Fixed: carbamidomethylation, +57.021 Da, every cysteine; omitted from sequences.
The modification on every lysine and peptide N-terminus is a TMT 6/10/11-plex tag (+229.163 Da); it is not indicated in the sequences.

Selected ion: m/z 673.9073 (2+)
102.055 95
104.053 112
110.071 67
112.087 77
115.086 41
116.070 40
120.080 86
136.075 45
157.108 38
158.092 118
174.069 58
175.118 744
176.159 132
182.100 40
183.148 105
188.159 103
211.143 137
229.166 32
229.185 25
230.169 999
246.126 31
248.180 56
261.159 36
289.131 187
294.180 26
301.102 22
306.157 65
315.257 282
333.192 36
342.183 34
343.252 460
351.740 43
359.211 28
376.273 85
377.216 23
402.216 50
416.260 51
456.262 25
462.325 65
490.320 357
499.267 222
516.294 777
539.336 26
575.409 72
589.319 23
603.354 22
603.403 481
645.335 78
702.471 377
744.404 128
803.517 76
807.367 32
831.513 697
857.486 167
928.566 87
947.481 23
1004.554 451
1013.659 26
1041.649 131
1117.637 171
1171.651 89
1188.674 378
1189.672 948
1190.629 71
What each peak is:
mz,ion
175.118,y1
306.157,y2
516.294,y4
645.335,y5
744.404,y6
857.486,y7
1004.554,y8
343.252,b1
490.320,b2
603.403,b3
702.471,b4
831.513,b5
928.566,b6
1041.649,b7
157.108,y1-H2O
158.092,y1-NH3
289.131,y2-NH3
402.216,y3-NH3
499.267,y4-NH3
315.257,a1
462.325,a2
575.409,a3
803.517,a5
1013.659,a7
183.148,PL-CO internal
211.143,PL internal
261.159,FL internal
342.183,PLM internal
102.055,E immonium
104.053,M immonium
112.087,R-NH3 immonium
120.080,F immonium
230.169,tag ion
Top candidate: LFLVEPLMR - confident
Calculated mass: 1345.7995 Da
Precursor mass error: +0.4 ppm
Intensity explained: 74%
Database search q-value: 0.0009
Taxon: Nematostella vectensis
Order not shown by the fragments: none

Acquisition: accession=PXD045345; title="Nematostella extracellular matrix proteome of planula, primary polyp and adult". The sample was taken from Nematostella vectensis. Experimental condition: material: decellularized mesoglea (extracellular matrix). Proteolysis: trypsin. Instrument for these spectra: Q Exactive.